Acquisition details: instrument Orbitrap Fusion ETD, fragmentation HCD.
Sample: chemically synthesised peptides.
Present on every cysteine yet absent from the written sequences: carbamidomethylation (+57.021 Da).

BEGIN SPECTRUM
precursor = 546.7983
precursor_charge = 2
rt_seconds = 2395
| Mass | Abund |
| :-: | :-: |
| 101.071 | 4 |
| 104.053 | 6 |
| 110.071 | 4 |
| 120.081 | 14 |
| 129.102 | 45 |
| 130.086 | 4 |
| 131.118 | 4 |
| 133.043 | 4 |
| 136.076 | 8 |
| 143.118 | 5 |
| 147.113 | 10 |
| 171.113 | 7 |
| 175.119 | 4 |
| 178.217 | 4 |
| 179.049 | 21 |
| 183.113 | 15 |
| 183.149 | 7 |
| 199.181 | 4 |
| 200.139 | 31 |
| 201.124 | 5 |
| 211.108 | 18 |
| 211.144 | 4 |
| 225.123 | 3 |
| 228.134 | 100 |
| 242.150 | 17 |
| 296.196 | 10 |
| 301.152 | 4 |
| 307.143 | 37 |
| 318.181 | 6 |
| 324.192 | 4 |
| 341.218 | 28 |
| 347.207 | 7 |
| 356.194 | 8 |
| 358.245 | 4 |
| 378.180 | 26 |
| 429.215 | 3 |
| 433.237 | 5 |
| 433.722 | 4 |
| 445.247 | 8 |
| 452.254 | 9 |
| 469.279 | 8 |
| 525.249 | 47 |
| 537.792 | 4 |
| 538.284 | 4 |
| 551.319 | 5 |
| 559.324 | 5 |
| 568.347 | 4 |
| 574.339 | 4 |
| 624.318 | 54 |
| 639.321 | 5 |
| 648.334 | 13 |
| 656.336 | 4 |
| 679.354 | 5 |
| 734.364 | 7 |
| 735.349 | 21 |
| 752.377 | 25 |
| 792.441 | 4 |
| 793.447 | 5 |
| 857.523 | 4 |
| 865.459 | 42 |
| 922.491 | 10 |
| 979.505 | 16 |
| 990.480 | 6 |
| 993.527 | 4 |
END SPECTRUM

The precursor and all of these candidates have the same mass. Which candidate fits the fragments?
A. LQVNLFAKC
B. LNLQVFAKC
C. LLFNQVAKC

LNLQVFAKC, listed as B.

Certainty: 99%
Fragment ions: 101.071 -> Q immonium, 120.081 -> F immonium, 133.043 -> C(cam) immonium, 179.049 -> y1, 200.139 -> a2, 211.108 -> b2-NH3, 228.134 -> b2, 242.150 -> internal LQ, 307.143 -> y2, 318.181 -> internal VFA, 324.192 -> b3-NH3, 341.218 -> b3, 347.207 -> internal FAK, 356.194 -> internal NLQ, 378.180 -> y3, 433.237 -> y7 2+, 452.254 -> b4-NH3, 469.279 -> b4, 525.249 -> y4, 537.792 -> precursor-H2O 2+, 538.284 -> precursor-NH3 2+, 551.319 -> b5-NH3, 568.347 -> b5, 624.318 -> y5, 735.349 -> y6-NH3, 752.377 -> y6, 865.459 -> y7, 979.505 -> y8